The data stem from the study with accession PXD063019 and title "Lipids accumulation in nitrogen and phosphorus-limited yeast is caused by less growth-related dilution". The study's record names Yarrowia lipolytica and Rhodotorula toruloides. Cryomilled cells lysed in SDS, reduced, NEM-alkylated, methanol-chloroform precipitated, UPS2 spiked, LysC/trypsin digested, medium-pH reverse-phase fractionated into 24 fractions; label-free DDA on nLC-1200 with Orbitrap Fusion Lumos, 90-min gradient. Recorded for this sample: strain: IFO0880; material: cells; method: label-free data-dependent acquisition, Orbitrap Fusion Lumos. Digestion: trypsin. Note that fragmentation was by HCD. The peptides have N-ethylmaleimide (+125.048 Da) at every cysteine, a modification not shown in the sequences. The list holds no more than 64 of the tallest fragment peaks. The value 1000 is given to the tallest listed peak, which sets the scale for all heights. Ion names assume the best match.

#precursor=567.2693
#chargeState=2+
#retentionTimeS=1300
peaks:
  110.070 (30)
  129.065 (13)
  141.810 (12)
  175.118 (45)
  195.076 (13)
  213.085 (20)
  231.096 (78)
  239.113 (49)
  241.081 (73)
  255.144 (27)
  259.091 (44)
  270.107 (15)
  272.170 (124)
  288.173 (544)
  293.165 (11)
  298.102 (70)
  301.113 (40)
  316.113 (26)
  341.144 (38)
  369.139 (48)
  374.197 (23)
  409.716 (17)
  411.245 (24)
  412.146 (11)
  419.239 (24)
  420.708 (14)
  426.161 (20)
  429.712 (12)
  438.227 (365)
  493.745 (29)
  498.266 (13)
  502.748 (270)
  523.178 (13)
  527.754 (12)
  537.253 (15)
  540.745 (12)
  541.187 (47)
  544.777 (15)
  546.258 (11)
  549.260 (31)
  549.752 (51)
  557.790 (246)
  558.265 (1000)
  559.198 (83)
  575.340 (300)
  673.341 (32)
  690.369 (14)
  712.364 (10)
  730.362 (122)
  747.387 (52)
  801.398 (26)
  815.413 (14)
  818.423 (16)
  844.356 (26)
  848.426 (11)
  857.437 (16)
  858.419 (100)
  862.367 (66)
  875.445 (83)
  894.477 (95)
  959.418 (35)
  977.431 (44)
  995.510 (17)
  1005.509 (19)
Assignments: 175.118 y(1) | 272.170 y(2) | 575.340 y(4) | 690.369 y(5) | 747.387 y(6) | 374.197 y(6)^2 | 818.423 y(7) | 409.716 y(7)^2 | 875.445 y(8) | 438.227 y(8)^2 | 502.748 y(9)^2 | 259.091 b(2) | 316.113 b(3) | 559.198 b(6) | 862.367 b(8) | 959.418 b(9) | 255.144 y(2)-NH3 | 411.245 y(3)-NH3 | 673.341 y(5)-NH3 | 730.362 y(6)-NH3 | 801.398 y(7)-NH3 | 857.437 y(8)-H2O | 858.419 y(8)-NH3 | 429.712 y(8)-NH3^2 | 493.745 y(9)-H2O^2 | 241.081 b(2)-H2O | 298.102 b(3)-H2O | 369.139 b(4)-H2O | 426.161 b(5)-H2O | 541.187 b(6)-H2O | 844.356 b(8)-H2O | 231.096 a(2) | 558.265 precursor-H2O^2 | 129.065 internal GA | 301.113 internal GAGD
Top candidate: EEGAGDFRPR (0.99)
PTMs: none
Calculated mass: 1132.5261 Da
Error: -1.8 ppm
Backbone bonds with an ion: 8 of 9
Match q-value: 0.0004
Protein match: BY PROTMAP: gi|472588454|gb|EMS25926.1| 40S ribosomal protein s10 [Rhodosporidium toruloides NP11] gi|647396246|emb|CDR38270.1| RHTO0S03e07228g1_1 [Rhodosporidium toruloides] (FGENESH: predicted gene_1.568, A0A0K3C7U8)
Protein positions: 129-138
Protein's organism: Rhodotorula toruloides
Neutral mass: 1132.524 Da
Stretches of unproven order: F7-R8